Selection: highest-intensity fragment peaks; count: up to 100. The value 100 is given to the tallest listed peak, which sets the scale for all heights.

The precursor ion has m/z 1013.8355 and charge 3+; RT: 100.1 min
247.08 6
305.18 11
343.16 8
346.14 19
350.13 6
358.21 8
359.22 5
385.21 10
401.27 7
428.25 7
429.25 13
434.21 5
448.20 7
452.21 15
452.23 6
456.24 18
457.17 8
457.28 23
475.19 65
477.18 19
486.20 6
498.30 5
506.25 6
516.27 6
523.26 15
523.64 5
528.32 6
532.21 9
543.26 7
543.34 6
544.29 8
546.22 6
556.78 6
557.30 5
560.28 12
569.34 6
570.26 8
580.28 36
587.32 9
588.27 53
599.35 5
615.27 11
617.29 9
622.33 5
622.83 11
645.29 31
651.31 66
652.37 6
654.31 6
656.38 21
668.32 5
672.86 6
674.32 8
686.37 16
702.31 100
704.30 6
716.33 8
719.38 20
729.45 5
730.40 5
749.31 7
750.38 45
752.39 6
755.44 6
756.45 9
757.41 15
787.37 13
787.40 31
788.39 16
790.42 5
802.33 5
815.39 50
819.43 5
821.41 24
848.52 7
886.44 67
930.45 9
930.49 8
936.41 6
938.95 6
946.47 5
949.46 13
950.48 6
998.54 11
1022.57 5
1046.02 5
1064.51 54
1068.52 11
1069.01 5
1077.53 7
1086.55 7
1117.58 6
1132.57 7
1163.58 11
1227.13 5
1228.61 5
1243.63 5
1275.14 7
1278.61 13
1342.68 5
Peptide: (fo)-VSMELGGLAPFIVFDSANVDQAVAGAM(ox)ASK
Probability correct: 0.90
Modified residues: formylation on the N-terminus and oxidation on M27
Elemental formula: C133H211N33O44S2
Error: +3.9 ppm
Backbone bonds with an ion: 19 of 29
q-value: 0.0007
Protein: Succinate-semialdehyde dehydrogenase, mitochondrial (ALDH5A1, P51649)
Location: 303-332
Taxon: Homo sapiens
Residues the ladder does not order: V1-M3, P10-I12, F14-N18, A28-K30
Annotation: y(3) (305.18); b(3) (346.14); int. FDS (350.13); int. PFI (358.21); int. LAPF (429.25); y(4)-18 (434.21); y(4) (452.21); b(4)-18 (457.17); int. PFIV (457.28); b(4) (475.19); y(6)-64 (516.27); y(5) (523.26); a(5) (560.28); b(5)-18 (570.26); y(6) (580.28); y(7)-64 (587.32); b(5) (588.27); a(6) (617.29); b(6) (645.29); y(7) (651.31); a(7) (674.32); b(7) (702.31); int. PFIVFD (719.38); y(8) (750.38); a(8) (787.40); b(8) (815.39); y(9) (821.41); b(9) (886.44); y(19)-18^2 (946.47); y(10) (949.46); y(11) (1064.51); y(21)-18^2 (1068.52); y(21)-17^2 (1069.01); y(21)^2 (1077.53); y(12) (1163.58); b(12) (1243.63); b(13) (1342.68)

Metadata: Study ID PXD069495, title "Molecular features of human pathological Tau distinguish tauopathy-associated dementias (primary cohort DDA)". Sampled organism(s): Homo sapiens. Recorded for this sample: material: cerebral cortex; clinical group: chronic traumatic encephalopathy; extract: sarkosyl-insoluble fraction. For digestion, trypsin was used. What were the spectra measured on? timsTOF Pro.